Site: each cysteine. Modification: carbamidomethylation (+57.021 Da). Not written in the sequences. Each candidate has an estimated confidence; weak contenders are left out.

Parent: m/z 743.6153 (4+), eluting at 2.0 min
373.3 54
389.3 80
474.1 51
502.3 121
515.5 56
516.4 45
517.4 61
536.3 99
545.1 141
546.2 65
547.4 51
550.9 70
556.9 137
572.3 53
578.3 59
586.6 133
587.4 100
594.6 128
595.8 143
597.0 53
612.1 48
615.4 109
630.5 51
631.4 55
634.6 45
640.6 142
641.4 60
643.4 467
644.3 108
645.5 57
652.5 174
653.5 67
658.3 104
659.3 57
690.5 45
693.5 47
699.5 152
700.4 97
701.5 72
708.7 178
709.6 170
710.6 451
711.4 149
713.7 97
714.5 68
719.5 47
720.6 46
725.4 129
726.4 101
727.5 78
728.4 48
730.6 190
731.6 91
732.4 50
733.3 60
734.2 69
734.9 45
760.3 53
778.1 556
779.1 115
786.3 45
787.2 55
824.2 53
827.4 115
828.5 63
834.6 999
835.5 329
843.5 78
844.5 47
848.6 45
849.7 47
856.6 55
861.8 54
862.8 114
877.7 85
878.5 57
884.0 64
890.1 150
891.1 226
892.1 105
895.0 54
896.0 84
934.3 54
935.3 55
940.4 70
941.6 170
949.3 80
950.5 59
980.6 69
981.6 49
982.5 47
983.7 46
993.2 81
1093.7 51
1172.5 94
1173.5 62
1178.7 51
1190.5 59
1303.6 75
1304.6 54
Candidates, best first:
- VWTDEESNQTIIAGM(ox)GELHLDIIVDR isolated at M+1 | 0.90
Modifications: oxidation on M15
Formula: C128H204N34O45S
Calculated monoisotopic mass: 2969.4441 Da
Explained intensity: 36%
Bonds covered: 14 of 25
Precursor neutral mass: 2970.432 Da (M+1 peak)
Stretches of unproven order: V1-W2, T3-E5, S7-Q9, A13-M15, G16-E17, V24-R26
Identified fragments:
* 389.3 = y3+
* 502.3 = y4+ or b4+
* 556.9 = y15+++
* 594.6 = y16+++
* 615.4 = y5+
* 631.4 = b5+
* 640.6 = y11++
* 730.6 = y6+
* 731.6 = y6+ M+1
* 760.3 = b6+
* 778.1 = y14++
* 834.6 = y15++
* 843.5 = y7+
* 844.5 = y7+ M+1
* 891.1 = y16++
* 896.0 = y24+++
* 941.6 = y17++
* 980.6 = y8+
* 981.6 = y8+ M+1
* 1093.7 = y9+
* 1172.5 = b10-H2O+
* 1178.7 = b21++
* 1190.5 = b10+
* 1303.6 = b11+
* 1304.6 = b11+ M+1

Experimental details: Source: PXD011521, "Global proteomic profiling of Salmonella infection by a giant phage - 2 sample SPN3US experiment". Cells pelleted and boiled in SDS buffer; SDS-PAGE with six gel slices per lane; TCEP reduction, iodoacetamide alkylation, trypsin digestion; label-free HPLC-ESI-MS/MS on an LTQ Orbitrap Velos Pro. Proteolysis was carried out with trypsin. Spectra from LTQ Orbitrap Velos. Fragment tolerance: 0.5 m/z.